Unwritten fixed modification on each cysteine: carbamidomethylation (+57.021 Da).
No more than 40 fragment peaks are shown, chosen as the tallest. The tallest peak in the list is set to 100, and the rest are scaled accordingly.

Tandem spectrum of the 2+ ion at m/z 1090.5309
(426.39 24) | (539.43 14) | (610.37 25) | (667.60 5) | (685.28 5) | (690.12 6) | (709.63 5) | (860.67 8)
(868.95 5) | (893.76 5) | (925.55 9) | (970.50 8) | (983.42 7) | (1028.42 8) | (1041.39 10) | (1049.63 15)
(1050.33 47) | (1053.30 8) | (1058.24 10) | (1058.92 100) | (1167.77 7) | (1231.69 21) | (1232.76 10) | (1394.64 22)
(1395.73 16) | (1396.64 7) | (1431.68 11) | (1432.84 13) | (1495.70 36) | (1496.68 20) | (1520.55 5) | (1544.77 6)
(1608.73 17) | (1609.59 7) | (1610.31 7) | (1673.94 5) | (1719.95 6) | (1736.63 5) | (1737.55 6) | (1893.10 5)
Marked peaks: 539.43 [y4+], 610.37 [y5+], 709.63 [y6+], 970.50 [y8+], 1231.69 [y10+], 1394.64 [y11+], 1495.70 [y12+], 1608.73 [y13+], 868.95 [y14++], 925.55 [y15++], 685.28 [b6+], 1719.95 [y14-NH3+], 667.60 [b6-H2O+], 426.39 [y3+ or b4-H2O+], 1232.76 [y10+ M+1], 1395.73 [y11+ M+1], 1496.68 [y12+ M+1], 1609.59 [y13+ M+1]
Top hit: NTDLQITYNFNM[Oxidation]VAIHNR [confident]
Mods: oxidation on M12
Theoretical neutral mass: 2179.0480 Da
Precursor error: -0.4 ppm
Source protein: DNA topoisomerase 4 subunit A (parC, Q45066)
Location: 321-338
Residues the ladder does not order: N1-D3, N9-F10, N11-M12, I15-R18

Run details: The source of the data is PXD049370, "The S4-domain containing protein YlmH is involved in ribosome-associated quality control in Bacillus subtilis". organism=Bacillus subtilis subsp. subtilis str. 168. Recorded for this sample: strain: 168; material: cells; medium: LB; extract: anti-FLAG affinity pull-down, in-gel tryptic digest. Digest: trypsin. Mass spectrometer used: Q Exactive Plus. The fragment scans are low resolution (about ±0.5 m/z).